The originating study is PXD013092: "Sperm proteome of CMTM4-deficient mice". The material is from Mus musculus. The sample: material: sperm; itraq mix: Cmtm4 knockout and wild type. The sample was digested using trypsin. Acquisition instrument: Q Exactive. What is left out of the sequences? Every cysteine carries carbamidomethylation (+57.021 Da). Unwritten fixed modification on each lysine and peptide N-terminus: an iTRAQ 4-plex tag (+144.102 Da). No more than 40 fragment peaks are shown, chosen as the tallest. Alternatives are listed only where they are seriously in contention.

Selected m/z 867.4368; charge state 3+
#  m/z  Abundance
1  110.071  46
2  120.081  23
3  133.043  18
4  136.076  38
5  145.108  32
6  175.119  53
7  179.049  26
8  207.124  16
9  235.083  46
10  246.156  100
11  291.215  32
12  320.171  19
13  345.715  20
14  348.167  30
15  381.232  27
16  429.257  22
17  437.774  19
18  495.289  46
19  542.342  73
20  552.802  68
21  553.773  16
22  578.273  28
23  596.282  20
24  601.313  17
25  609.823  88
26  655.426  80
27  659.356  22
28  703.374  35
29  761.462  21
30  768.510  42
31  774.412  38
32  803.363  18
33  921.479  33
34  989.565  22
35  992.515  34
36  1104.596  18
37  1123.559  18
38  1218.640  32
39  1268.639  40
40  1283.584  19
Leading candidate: KICALDDNVCMAFAGLTADAR
Estimated probability: 99%
Runners-up: none close
Calculated mass: 2599.2800 Da
Precursor mass error: +3.3 ppm
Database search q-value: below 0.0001
Precursor neutral mass: 2599.289 Da
Peak assignments: y1 (175.12) | y2 (246.16) | y7 (703.37) | y8 (774.41) | y9 (921.48) | y10 (992.52) | y11 (1123.56) | y12 (1283.58) | b3(2+) (345.72) | b4 (761.46) | b4(2+) (381.23) | b5(2+) (437.77) | b6 (989.57) | b6(2+) (495.29) | b7 (1104.60) | b7(2+) (552.80) | b8 (1218.64) | b8(2+) (609.82) | b9(2+) (659.36) | y11-17(2+) (553.77) | b5-17(2+) (429.26) | b8-17(2+) (601.31) | imm. F (120.08) | imm. C(cam) (133.04) | cleaved tag (145.11)